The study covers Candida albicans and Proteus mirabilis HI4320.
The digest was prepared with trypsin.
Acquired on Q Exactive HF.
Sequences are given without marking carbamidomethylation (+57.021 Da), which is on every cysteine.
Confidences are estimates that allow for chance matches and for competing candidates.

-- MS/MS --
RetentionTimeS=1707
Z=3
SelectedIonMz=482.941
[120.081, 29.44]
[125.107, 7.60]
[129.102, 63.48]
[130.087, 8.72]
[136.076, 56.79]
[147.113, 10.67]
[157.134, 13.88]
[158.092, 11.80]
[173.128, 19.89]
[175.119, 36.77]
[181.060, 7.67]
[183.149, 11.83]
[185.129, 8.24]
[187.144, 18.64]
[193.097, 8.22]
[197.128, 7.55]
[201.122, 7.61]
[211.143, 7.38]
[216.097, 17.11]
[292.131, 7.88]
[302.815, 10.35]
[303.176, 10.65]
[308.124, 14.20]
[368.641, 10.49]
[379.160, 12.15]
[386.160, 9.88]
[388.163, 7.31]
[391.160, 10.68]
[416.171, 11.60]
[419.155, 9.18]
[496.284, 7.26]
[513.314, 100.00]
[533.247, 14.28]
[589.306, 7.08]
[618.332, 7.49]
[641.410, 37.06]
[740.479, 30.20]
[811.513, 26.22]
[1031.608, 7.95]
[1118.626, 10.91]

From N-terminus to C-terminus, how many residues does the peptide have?
A total of 14 residues.

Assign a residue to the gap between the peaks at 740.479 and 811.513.
They sit 71.034 apart, and that matches alanine (A) (residue mass 71.037).

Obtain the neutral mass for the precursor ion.
Result 1445.801 Da; calc: (m/z − 1.00728) × 3.

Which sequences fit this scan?
LSQSGYAVKPIAGR, very strong

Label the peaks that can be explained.
y1 +R	175.12
y3 +AG	303.18
y5 +PI	513.31
y6 +K	641.41
y7 +V	740.48
y8 +A	811.51
y10 +GY	1031.61
y11 +S	1118.63
b2 +LS	201.12
y1-NH3	158.09
y5-NH3	496.28
a2	173.13
internal-IA-CO	157.13
internal-PI-CO	183.15
internal-IA	185.13
internal-PI	211.14
internal-SQ	216.10
internal-GYA	292.13
internal-SGY	308.12
internal-SGYA	379.16
imm(Y)	136.08

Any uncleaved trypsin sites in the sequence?
It has none.

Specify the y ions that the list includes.
y1, y3, y5, y6, y7, y8, y10 and y11.

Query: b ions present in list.
b2.